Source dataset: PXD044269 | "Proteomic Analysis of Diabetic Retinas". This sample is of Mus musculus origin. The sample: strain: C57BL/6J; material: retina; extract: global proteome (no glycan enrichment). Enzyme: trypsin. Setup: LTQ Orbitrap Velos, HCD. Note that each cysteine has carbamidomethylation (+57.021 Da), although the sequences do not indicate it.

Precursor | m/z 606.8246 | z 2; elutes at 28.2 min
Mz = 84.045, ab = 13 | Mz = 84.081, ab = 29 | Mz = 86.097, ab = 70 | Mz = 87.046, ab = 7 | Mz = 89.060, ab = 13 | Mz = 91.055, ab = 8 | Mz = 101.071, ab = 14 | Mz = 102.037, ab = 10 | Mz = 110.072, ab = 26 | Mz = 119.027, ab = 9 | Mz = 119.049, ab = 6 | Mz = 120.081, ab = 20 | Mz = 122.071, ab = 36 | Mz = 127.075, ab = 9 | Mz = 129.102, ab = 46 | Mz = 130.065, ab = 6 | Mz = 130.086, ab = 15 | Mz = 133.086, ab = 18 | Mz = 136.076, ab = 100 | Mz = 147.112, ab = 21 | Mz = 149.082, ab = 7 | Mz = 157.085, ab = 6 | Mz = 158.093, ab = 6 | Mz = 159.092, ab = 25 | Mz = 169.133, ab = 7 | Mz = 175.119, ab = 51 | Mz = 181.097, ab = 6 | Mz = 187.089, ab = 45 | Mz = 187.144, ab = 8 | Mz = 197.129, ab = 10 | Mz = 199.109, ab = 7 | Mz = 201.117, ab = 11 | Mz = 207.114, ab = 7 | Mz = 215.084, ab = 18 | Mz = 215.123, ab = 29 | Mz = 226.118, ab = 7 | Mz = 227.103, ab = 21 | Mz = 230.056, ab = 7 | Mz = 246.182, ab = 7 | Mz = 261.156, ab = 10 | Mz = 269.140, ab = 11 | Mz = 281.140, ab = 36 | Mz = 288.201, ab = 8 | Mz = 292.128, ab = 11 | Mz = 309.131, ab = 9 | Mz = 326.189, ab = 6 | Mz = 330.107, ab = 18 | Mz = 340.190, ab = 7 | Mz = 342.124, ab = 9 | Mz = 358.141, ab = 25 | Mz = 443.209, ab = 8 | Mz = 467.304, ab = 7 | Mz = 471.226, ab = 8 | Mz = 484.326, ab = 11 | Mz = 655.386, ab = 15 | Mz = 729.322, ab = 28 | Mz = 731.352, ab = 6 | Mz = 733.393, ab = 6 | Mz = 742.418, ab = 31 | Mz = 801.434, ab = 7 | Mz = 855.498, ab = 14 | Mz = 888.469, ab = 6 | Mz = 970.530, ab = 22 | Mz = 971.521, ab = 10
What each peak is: 86.10 is imm(L/I), 158.09 is y1-NH3, 175.12 is y1, 197.13 is b2-CH4SO, 288.20 is y2, 358.14 is b3, 471.23 is b4, 484.33 is y4, 655.39 is y6, 729.32 is b7, 742.42 is y7, 855.50 is y8
Plausible peptides:
  M[+15.9949]ID[-18.0106]LSGNPVLR (35%)
Measured neutral mass: 1211.635 Da